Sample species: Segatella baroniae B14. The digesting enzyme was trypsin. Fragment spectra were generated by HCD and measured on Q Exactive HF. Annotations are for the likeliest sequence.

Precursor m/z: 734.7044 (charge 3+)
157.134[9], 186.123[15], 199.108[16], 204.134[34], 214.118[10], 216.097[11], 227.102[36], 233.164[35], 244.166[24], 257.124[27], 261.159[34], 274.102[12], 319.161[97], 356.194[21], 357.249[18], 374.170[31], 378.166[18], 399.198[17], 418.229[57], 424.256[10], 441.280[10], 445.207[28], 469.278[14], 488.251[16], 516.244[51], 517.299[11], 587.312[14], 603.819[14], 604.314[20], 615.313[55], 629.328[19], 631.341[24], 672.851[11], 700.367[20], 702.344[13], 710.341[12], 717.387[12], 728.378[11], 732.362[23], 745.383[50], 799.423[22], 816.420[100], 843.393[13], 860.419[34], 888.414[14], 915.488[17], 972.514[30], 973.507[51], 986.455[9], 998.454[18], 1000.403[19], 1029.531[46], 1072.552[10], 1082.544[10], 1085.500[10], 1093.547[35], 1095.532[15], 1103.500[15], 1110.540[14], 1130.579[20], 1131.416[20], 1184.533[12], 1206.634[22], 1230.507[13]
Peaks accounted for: 204.134 = y2 +GK | 319.161 = y3 +D | 418.229 = y4 +V | 517.299 = y5 +V | 631.341 = y6 +N | 745.383 = y7 +N | 816.420 = y8 +A | 915.488 = y9 +V | 972.514 = y10 +G | 1029.531 = y11 +G | 1130.579 = y12 +T | 702.344 = y15^2 +SGE | 629.328 = b6 | 700.367 = b7 +A | 186.123 = y2-H2O | 157.134 = a2 | 214.118 = internal GGV | 216.097 = internal TGG | 274.102 = internal SGE | 374.170 = internal PEF | 399.198 = internal VANN | 445.207 = internal APEF | 516.244 = internal PEFAA | 615.313 = internal PEFAAV
Proposed peptide: LAPEFAAVSGETGGVANNVVDGK, 99%
Error: -2.3 ppm | Share of listed intensity explained: 51% | Bonds covered: 14 of 22 | Species: Segatella baroniae | Observed mass: 2201.091 Da | Order taken from the database: L1-A6, S9-E11, G22-K23